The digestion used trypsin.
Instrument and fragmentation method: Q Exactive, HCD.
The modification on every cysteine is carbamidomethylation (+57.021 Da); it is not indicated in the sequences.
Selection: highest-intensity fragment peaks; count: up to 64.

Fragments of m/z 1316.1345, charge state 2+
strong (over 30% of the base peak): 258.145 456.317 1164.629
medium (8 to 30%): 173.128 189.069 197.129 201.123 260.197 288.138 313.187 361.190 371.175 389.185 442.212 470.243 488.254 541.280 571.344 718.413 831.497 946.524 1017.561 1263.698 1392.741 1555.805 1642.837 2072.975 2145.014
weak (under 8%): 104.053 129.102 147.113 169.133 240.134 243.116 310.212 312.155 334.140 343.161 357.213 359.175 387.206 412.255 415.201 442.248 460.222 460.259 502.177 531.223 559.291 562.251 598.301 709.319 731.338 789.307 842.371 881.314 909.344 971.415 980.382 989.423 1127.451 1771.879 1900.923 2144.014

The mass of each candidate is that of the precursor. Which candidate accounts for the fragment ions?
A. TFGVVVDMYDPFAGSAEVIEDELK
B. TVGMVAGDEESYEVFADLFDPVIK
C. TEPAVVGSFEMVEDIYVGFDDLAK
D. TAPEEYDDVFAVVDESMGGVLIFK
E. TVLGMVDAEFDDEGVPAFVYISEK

Candidate B, TVGMVAGDEESYEVFADLFDPVIK. Matches (b and y ions) = 2 for A, 24 for B, 1 for C, 1 for D and 2 for E.

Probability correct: 99%
Identified fragments: 456.317 = y4, 258.145 = b3, 1164.629 = y10, 389.185 = b4, 831.497 = y7, 1017.561 = y9, 571.344 = y5, 288.138 = internal VGM, 371.175 = b4-H2O, 1263.698 = y11, 470.243 = b5-H2O, 946.524 = y8, 260.197 = y2, 1392.741 = y12, 173.128 = a2, 541.280 = b6-H2O, 718.413 = y6, 1642.837 = y14, 361.190 = a4, 201.123 = b2, 488.254 = b5, 2145.014 = y19 M+1, 197.129 = internal PV, 189.069 = internal GM, 1555.805 = y13, 2072.975 = y18, 2144.014 = y19, 460.259 = a5, 310.212 = internal PVI, 359.175 = internal GMVA, 1771.879 = y15, 147.113 = y1, 1900.923 = y16, 731.338 = b8, 312.155 = internal DPV, 169.133 = internal PV-CO, 598.301 = b7-H2O, 129.102 = y1-H2O, 104.053 = imm(M), 387.206 = internal VGMV, 842.371 = b9-H2O, 559.291 = b6, 240.134 = b3-H2O, 343.161 = internal VAGD, 334.140 = internal FAD, 971.415 = b10-H2O, 989.423 = b10